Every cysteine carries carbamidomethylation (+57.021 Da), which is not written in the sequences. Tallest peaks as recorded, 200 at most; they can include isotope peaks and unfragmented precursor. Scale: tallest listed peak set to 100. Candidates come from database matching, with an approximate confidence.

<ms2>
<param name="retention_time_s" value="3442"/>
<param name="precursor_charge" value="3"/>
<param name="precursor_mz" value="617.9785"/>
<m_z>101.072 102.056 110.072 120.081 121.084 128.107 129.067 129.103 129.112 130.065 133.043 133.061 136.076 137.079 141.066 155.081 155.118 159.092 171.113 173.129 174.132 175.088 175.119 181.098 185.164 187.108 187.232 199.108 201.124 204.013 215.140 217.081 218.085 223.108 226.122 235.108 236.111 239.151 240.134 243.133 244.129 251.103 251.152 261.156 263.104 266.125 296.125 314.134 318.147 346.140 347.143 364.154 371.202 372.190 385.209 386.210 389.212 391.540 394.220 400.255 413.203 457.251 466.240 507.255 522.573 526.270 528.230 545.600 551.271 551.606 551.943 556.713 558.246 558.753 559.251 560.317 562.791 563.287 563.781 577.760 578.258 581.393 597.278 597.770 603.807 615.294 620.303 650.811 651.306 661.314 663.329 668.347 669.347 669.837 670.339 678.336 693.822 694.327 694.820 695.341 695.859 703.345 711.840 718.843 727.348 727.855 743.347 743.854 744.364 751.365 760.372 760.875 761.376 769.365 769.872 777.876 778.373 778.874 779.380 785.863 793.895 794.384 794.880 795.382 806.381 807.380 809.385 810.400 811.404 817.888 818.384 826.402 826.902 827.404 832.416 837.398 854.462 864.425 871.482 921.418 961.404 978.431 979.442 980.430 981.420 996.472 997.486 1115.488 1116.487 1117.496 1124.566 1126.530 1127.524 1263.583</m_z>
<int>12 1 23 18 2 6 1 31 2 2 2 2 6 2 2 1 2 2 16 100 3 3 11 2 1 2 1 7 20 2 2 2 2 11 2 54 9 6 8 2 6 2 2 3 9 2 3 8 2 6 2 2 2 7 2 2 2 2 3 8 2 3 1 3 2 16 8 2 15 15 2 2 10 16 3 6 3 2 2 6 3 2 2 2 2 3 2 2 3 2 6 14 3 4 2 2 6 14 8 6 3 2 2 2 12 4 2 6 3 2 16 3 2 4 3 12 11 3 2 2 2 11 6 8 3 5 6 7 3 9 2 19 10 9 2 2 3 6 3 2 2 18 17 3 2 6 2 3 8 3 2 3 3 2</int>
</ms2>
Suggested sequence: TVPTDVDKWFHHQKN
Probability: 99%
Formula: C84H122N24O24; Precursor error: +3.9 ppm; Protein's organism: Homo sapiens
Peak annotations: y1 +N (133.061) | y2 +K (261.156) | y3 +Q (389.212) | y4 +H (526.270) | y5 +H (663.329) | y6 +F (810.400) | y7 +W (996.472) | y8 +K (1124.566) | y8 2+ (562.791) | y9 2+ +D (620.303) | y10 2+ +V (669.837) | y11 2+ +D (727.348) | y12 2+ +T (777.876) | y13 2+ +P (826.402) | y13 3+ (551.271) | b2 +TV (201.124) | y2-NH3 (244.129) | y3-H2O (371.202) | y3-NH3 (372.190) | y10-NH3 2+ (661.314) | y11-NH3 2+ (718.843) | y12-NH3 2+ (769.365) | y13-NH3 2+ (817.888) | a2 (173.129) | PTD-H2O internal (296.125) | PTD internal (314.134) | HQK internal (394.220) | VPTD internal (413.203) | PTDVD internal (528.230) | Imm-Q (101.072) | Imm-H (110.072) | Imm-F (120.081) | Imm-W (159.092) | Imm-F isotope (121.084) | a2 isotope (174.132) | y13 3+ isotope (551.606) | y13 3+ 2nd isotope (551.943) | y10 2+ isotope (670.339) | y11 2+ isotope (727.855) | y12-NH3 2+ isotope (769.872) | y12 2+ isotope (778.373) | y12 2+ 2nd isotope (778.874) | y12 2+ 3rd isotope (779.380) | y6 isotope (811.404) | y13-NH3 2+ isotope (818.384) | y13 2+ isotope (826.902) | y13 2+ 2nd isotope (827.404)

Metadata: The material is from Homo sapiens. Conditions of this sample: material: peripheral blood mononuclear cells; treatment: inflammatory stimulation plus dexamethasone; extract: cytoplasmic proteins. Dissociation method: HCD.